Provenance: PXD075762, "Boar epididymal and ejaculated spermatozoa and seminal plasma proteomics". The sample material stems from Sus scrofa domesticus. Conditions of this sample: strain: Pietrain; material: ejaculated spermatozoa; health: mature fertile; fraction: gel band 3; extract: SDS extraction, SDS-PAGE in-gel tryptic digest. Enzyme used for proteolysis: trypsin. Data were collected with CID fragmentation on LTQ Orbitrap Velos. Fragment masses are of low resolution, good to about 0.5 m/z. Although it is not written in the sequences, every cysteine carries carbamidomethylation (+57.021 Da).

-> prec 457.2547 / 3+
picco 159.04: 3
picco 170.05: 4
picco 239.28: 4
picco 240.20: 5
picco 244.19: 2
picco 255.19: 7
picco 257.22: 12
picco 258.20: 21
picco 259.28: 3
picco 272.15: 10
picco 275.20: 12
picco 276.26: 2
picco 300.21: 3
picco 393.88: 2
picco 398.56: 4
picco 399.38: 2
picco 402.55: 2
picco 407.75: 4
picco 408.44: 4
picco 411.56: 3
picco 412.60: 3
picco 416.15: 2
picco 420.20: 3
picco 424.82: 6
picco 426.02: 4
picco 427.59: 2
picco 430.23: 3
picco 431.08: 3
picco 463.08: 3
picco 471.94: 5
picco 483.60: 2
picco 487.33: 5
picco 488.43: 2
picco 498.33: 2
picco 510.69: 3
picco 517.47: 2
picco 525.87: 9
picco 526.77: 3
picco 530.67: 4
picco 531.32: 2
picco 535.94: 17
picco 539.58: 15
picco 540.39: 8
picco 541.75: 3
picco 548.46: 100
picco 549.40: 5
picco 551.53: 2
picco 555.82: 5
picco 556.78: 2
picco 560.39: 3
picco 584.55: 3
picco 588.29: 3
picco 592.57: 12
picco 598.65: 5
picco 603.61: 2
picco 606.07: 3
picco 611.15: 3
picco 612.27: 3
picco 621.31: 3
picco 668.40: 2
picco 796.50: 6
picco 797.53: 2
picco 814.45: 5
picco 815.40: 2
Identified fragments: 257.22 -> y2-H2O, 258.20 -> y2-NH3, 272.15 -> a2, 275.20 -> y2, 300.21 -> b2, 407.75 -> y7++, 471.94 -> y8++, 487.33 -> y4, 488.43 -> y4 iso1, 535.94 -> y9++, 539.58 -> b9-H2O++ or b4-NH3, 548.46 -> b9++, 588.29 -> y5, 592.57 -> y10++, 814.45 -> y7, 815.40 -> y7 iso1
Matches:
* WLKKPETPDQK: confident, 99%
Elemental formula: C63H100N16O18 | Theoretical neutral mass: 1368.7402 Da | Explained intensity: 58% | Measured neutral mass: 1368.742 Da